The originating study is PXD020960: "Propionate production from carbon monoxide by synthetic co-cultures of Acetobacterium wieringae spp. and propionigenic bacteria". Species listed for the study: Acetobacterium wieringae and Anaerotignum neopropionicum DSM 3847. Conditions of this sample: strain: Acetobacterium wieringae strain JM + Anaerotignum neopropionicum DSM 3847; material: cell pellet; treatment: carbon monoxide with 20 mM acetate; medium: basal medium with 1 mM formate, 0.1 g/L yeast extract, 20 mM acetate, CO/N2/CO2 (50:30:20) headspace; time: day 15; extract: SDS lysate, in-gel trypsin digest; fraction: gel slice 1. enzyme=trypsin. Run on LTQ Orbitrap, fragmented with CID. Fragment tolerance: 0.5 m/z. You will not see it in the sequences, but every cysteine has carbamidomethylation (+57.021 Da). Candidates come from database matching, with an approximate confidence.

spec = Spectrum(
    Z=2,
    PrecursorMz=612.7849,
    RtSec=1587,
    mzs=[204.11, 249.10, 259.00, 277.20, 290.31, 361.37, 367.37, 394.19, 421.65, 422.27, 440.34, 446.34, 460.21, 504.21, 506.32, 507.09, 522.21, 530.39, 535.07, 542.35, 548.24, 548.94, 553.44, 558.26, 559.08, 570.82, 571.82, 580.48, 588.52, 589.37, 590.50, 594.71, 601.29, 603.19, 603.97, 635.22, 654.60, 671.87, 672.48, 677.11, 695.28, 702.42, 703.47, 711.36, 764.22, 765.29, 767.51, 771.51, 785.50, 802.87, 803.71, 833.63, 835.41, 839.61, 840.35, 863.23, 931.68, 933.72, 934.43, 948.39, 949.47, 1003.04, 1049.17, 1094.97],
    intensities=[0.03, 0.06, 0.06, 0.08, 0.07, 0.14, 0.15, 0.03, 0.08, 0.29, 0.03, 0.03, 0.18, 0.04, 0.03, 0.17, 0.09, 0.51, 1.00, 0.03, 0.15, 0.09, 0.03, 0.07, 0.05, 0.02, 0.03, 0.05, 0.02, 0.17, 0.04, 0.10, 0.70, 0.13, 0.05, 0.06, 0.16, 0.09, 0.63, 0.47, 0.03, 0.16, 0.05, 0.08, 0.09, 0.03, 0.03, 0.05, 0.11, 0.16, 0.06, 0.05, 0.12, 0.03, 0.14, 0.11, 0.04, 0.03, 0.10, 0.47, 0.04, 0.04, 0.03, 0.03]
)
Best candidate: EM(ox)YLAAYYGK
Assignment confidence: almost certain
Modifications: oxidation on M2; Chemical formula: C57H81N11O17S; Theoretical neutral mass: 1223.5533 Da; Matched intensity: 43%; Bonds covered: 8 of 9; Protein match: Aldehyde-alcohol dehydrogenase (adhE, A0A136WFY6); Protein positions: 871-880; Order not shown by the fragments: G9-K10
Peaks accounted for: 204.11 -> y2, 367.37 -> y3, 530.39 -> y4, 601.29 -> y5, 672.48 -> y6, 785.50 -> y7, 948.39 -> y8, 548.24 -> y9++, 277.20 -> b2, 440.34 -> b3, 553.44 -> b4, 695.28 -> b6, 767.51 -> y7-H2O, 931.68 -> y8-NH3, 259.00 -> b2-H2O, 422.27 -> b3-H2O, 840.35 -> b7-H2O, 249.10 -> a2, 949.47 -> y8 iso1